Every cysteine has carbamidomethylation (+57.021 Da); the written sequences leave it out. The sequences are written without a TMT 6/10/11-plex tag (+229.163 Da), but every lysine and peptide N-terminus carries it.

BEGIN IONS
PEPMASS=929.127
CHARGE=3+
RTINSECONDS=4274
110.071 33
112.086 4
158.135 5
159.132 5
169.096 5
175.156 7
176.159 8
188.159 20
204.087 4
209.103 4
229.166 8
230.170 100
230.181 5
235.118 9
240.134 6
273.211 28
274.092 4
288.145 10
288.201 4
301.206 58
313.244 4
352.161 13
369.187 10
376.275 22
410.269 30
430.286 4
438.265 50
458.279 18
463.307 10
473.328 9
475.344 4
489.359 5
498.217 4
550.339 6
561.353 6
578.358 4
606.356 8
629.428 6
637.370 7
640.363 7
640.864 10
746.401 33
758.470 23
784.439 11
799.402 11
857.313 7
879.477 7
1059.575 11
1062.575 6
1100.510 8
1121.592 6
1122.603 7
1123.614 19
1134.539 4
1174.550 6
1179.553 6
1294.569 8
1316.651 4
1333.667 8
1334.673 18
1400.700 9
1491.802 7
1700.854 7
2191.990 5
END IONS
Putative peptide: AHPAAEEEDDPDRPIEFSSSK 99%
Modified residues: only the fixed ones; Calculated mass: 2784.3608 Da; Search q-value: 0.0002; Organism: Homo sapiens; Order not fixed by the main ion series: P3-A4, A5-D9, P11-D12, P14-E16
Peak labels: 230.170 (cleaved tag), 301.206 (b1), 438.265 (b2), 110.071 (H immonium), 746.401 (y11^2+), 410.269 (a2), 273.211 (a1), 376.275 (y1), 1123.614 (y8), 784.439 (y5), 463.307 (y2), 369.187 (internal PDR), 640.864 (y9^2+ isotope), 235.118 (internal HP), 1294.569 (b10), 606.356 (b4), 1491.802 (y11), 637.370 (y4), 640.363 (y9^2+), 240.134 (internal PAA), 550.339 (y3), 1174.550 (y19^2+), 1179.553 (b9), 169.096 (internal PA), 112.086 (R-NH3 immonium), 578.358 (a4), 498.217 (internal PAAEE)

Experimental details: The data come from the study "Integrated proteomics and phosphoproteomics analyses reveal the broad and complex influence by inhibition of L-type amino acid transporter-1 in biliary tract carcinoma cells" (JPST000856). Sample organism: Homo sapiens. Conditions of this sample: strain: KKU-100; material: biliary tract cancer cells; extract: whole proteome. Protease used: trypsin. Recorded on Q Exactive.